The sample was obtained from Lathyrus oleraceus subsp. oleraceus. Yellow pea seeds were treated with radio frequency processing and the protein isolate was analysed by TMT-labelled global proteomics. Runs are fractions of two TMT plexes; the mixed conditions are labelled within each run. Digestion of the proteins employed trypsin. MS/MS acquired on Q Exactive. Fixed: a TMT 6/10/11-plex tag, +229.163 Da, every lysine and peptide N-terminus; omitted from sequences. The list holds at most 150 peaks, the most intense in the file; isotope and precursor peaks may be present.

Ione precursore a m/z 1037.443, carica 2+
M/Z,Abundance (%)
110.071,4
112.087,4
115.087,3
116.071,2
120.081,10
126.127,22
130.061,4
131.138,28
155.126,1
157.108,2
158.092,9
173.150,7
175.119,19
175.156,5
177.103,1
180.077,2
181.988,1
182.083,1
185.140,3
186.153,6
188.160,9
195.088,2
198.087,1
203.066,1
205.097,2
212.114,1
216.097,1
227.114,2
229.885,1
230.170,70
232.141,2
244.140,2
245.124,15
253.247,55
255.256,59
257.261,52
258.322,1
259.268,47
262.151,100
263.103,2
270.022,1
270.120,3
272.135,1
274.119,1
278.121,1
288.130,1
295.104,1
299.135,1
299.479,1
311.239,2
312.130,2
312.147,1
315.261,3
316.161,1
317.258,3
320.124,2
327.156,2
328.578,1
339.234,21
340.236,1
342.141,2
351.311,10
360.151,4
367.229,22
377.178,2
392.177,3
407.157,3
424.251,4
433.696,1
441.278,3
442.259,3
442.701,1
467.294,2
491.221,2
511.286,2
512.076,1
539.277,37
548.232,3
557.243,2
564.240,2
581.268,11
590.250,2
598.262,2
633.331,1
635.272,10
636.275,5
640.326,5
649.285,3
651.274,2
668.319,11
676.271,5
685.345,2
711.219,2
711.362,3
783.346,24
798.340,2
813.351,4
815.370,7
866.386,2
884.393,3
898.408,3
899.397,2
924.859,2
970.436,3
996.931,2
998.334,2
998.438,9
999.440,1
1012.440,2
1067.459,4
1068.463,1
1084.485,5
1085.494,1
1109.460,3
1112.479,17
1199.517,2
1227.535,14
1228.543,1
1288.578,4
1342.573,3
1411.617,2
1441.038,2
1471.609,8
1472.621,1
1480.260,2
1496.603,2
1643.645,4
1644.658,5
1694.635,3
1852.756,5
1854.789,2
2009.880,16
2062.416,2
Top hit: HGDEDTNNM[Oxidation]FSGFDSR
Reliability: near certain
PTMs: oxidation on M9
Theoretical neutral mass: 2072.8697 Da
Share of listed intensity explained: 54%
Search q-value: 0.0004
Protein: Cupin type-1 domain-containing protein (KIW84_032049, A0A9D4XTC5)
Location: 206-221
Organism: Pisum sativum
Measured neutral mass: 2072.871 Da
Ions assigned: 110.071 = H immonium | 112.087 = R-NH3 immonium | 120.081 = F immonium | 126.127 = tag reporter | 131.138 = tag reporter | 157.108 = y1-H2O | 158.092 = y1-NH3 | 175.119 = y1 | 230.170 = tag ion | 244.140 = y2-H2O | 245.124 = y2-NH3 | 262.151 = y2 | 320.124 = internal GFD | 339.234 = a1 | 340.236 = a1 isotope | 360.151 = y3-NH3 | 367.229 = b1 | 377.178 = y3 | 407.157 = internal SGFD | 424.251 = b2 | 511.286 = a3 | 539.277 = b3 | 548.232 = b8-NH3^2+ | 564.240 = y5-NH3 | 581.268 = y5 | 640.326 = a4 | 651.274 = y6-NH3 | 668.319 = b4 | 783.346 = b5 | 798.340 = y7-NH3 | 815.370 = y7 | 866.386 = b6-H2O | 884.393 = b6 | 898.408 = y8-CH4SO | 970.436 = a7 | 998.438 = b7 | 999.440 = b7 isotope | 1084.485 = a8 | 1085.494 = a8 isotope | 1112.479 = b8 | 1227.535 = y11-CH4SO | 1228.543 = y11-CH4SO isotope | 1342.573 = y12-CH4SO | 1471.609 = y13-CH4SO | 1472.621 = y13-CH4SO isotope